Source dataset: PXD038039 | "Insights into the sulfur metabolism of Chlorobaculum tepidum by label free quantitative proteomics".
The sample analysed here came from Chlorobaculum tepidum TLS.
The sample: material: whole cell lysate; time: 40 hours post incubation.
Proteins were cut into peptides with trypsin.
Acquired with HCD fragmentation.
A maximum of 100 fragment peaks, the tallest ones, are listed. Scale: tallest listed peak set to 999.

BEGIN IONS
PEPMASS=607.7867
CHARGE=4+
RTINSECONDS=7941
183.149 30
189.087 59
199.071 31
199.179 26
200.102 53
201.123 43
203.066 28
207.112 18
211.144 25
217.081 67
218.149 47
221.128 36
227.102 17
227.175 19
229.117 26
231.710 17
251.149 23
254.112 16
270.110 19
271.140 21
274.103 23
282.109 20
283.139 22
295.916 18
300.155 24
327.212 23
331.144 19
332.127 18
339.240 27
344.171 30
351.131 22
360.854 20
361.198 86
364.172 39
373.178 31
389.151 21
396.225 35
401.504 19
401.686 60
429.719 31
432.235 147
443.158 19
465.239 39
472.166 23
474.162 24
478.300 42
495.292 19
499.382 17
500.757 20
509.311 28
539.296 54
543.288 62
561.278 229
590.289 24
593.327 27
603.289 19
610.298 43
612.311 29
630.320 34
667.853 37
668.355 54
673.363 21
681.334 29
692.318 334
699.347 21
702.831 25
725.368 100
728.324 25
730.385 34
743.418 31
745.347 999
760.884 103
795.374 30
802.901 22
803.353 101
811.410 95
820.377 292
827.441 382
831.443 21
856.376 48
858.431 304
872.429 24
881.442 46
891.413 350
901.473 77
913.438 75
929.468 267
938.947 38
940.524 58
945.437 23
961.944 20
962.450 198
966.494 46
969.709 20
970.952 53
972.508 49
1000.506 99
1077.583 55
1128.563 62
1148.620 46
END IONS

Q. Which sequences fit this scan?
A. AVESTDGM[Oxidation]TADWAHLPHDFLAK 99%

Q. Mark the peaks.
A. y2 +AK 218.15 | y4 +FL 478.30 | y5 +D 593.33 | y6 +H 730.39 | y7 +P 827.44 | y8 +L 940.52 | y9 +H 1077.58 | y9²⁺ 539.30 | y10 +A 1148.62 | y11²⁺ +W 667.85 | y12²⁺ +D 725.37 | y13²⁺ +A 760.88 | y14²⁺ +T 811.41 | y15³⁺ +M[Oxidation] 590.29 | y16²⁺ +G 913.44 | y17²⁺ +D 970.95 | b3 +AVE 300.16 | y2-NH3 201.12 | y14-NH3²⁺ 802.90 | y16-CH4SO²⁺ 881.44 | y17-CH4SO²⁺ 938.95 | y17-H2O²⁺ 961.94 | precursor-H2O⁴⁺ 603.29 | int(TDG) 274.10 | int(PHDFL) 610.30 | int(PHDFLA) 681.33 | y11²⁺ iso1 668.36
Probably mixed in: RGLSESDIAAQMEAWR [z=3] - b3 327.21 | y2 361.20 | y3 432.24 | b5 543.29 | y4 561.28 | b6 630.32 | y5 692.32 | b7 745.35 | y6 820.38 | b8 858.43 | y7 891.41 | b9 929.47 | y8 962.45 | b10 1000.51 | b11 1128.56